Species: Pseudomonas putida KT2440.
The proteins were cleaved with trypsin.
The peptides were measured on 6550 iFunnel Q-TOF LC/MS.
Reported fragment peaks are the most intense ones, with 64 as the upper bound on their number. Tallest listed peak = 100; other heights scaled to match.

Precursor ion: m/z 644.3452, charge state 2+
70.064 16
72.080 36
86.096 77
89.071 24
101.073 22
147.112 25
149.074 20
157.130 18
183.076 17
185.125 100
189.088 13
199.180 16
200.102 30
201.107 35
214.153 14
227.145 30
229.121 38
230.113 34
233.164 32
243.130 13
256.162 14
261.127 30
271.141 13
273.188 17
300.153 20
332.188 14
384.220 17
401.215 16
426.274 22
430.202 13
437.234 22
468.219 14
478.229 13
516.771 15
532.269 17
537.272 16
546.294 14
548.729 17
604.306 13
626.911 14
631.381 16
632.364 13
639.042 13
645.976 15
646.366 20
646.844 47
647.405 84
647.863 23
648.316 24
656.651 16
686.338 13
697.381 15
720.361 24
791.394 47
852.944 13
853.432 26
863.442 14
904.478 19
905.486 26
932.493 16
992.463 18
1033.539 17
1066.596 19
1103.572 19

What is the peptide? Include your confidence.
LAAQLAELEAMK (confidence 99%)

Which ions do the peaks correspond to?
147.112 is y1 | 478.229 is y4 | 720.361 is y6 | 791.394 is y7 | 904.478 is y8 | 516.771 is y9 2+ | 1103.572 is y10 | 185.125 is b2 | 256.162 is b3 | 384.220 is b4 | 697.381 is b7 | 261.127 is y2-NH3 | 271.141 is internal-AAQ | 86.096 is immonium L/I

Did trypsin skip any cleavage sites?
Zero missed sites.

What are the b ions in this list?
b2, b3, b4 and b7.